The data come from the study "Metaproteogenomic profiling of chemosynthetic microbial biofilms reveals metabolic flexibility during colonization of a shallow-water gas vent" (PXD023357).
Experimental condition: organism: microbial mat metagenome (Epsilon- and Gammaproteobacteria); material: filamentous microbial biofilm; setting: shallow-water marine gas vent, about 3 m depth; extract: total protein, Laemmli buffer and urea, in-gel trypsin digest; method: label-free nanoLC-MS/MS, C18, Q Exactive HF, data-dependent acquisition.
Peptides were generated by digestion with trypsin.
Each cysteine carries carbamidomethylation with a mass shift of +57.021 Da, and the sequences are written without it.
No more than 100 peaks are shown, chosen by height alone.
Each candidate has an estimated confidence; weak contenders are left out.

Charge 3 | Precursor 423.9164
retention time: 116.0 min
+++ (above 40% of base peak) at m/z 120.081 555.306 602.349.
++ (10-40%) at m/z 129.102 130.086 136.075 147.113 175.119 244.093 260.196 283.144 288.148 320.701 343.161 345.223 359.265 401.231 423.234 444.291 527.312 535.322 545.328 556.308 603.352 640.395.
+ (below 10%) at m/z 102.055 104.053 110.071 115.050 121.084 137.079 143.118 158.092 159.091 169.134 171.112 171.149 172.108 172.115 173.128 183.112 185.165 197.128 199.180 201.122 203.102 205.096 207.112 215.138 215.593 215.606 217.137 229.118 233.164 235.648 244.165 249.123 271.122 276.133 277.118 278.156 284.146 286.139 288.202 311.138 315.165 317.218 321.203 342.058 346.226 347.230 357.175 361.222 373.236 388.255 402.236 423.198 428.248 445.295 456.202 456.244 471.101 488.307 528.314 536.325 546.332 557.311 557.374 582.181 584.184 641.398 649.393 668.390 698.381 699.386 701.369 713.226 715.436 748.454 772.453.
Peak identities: E immonium (102.055); M immonium (104.053); y1-H2O (129.102); y1-NH3 (130.086); y1 (147.113); b3++ (201.122); int GGE (244.093); y2 (260.196); b2-NH3 (271.122); b5++ (278.156); int GEV (286.139); b2 (288.148); int GGEV (343.161); int LGGE (357.175); y3 (359.265); a3 (373.236); b3 (401.231); b3 13C (402.236); b9++ (456.244); y4 (488.307); y5-H2O (527.312); y5-H2O 13C (528.314); y5 (545.328); y5 13C (546.332); b5 (555.306); b5 13C (556.308); b5 13C2 (557.311); y6 (602.349); y6 13C (603.352); a6 (640.395); a6 13C (641.398); b6 (668.390); y7 (715.436); y8 (772.453)
Matches:
1) MRIPGLGGEVLK - 99%
Elemental formula: C56H100N16O15S | Bonds covered: 10 of 11 | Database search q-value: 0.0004 | Measured neutral mass: 1268.727 Da